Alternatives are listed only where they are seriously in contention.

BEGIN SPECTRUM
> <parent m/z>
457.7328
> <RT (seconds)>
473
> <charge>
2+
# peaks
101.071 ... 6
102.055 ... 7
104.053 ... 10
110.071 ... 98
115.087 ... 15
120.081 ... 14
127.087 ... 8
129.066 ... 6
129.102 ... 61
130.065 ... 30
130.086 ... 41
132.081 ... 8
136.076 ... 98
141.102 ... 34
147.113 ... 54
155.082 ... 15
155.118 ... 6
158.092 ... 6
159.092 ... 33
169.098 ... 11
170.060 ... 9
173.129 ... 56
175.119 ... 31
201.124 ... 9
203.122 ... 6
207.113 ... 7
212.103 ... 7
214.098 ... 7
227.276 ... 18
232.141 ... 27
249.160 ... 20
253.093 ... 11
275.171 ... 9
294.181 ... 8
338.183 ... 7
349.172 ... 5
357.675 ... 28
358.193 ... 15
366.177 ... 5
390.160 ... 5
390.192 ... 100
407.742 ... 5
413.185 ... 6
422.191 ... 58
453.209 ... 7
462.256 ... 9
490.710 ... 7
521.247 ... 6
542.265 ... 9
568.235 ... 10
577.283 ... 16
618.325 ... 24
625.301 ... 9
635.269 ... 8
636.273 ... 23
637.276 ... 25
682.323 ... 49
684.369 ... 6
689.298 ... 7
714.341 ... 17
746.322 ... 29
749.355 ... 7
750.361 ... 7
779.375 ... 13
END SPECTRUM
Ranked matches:
#1 SLHDLSDK (98%)
Theoretical neutral mass: 913.4505 Da; Precursor mass error: +0.6 ppm; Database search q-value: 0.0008; Cleavage: one end was not made by the enzyme; Stretches of unproven order: S1-L2, S6-D7
Ions assigned:
147.11: y1
349.17: y3
462.26: y4
577.28: y5
714.34: y6
357.68: y6++
201.12: b2
338.18: b3
453.21: b4
129.10: y1-H2O
130.09: y1-NH3
173.13: a2
366.18: int LHD
110.07: imm. H

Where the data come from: Digestion was done with trypsin. Fragmentation by HCD.